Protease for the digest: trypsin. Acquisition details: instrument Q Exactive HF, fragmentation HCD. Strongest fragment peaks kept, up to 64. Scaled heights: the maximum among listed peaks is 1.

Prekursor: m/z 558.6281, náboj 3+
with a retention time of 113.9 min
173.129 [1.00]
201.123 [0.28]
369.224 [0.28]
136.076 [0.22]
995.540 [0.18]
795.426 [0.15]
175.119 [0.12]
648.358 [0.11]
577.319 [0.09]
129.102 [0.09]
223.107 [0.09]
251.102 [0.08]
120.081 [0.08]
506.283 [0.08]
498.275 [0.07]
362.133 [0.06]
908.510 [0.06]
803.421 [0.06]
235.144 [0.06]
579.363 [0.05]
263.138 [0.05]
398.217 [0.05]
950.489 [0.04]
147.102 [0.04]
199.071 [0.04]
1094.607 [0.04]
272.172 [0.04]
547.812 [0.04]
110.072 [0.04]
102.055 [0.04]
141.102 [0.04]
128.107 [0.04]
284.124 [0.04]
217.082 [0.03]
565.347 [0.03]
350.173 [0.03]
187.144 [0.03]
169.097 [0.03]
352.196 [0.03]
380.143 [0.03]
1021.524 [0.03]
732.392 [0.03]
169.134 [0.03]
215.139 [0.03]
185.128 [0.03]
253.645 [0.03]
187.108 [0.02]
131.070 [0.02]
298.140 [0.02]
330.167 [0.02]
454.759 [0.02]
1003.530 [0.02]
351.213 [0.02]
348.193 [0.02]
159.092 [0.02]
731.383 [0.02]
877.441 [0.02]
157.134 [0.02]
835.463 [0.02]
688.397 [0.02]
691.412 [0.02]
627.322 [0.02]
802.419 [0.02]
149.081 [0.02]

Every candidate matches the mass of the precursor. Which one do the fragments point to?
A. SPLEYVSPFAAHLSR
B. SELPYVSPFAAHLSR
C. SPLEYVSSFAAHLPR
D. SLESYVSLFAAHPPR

Pick D, SLESYVSLFAAHPPR. Matched b and y ions: 1 for A, 3 for B, 2 for C and 17 for D.

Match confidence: 0.99
Assigned peaks: 175.119 y1, 272.172 y2, 369.224 y3, 506.283 y4, 253.645 y4++, 577.319 y5, 648.358 y6, 795.426 y7, 398.217 y7++, 908.510 y8, 454.759 y8++, 995.540 y9, 498.275 y9++, 1094.607 y10, 547.812 y10++, 201.123 b2, 330.167 b3, 351.213 y3-H2O, 352.196 y3-NH3, 173.129 a2, 169.097 int. VS-H2O, 187.108 int. VS, 199.071 int. ES-H2O, 217.082 int. ES, 223.107 int. SY-CO, 235.144 int. YV-CO, 251.102 int. SY, 263.138 int. YV, 348.193 int. SLF, 350.173 int. SYV, 362.133 int. ESY-H2O, 380.143 int. ESY, 102.055 E immonium, 110.072 H immonium, 120.081 F immonium, 136.076 Y immonium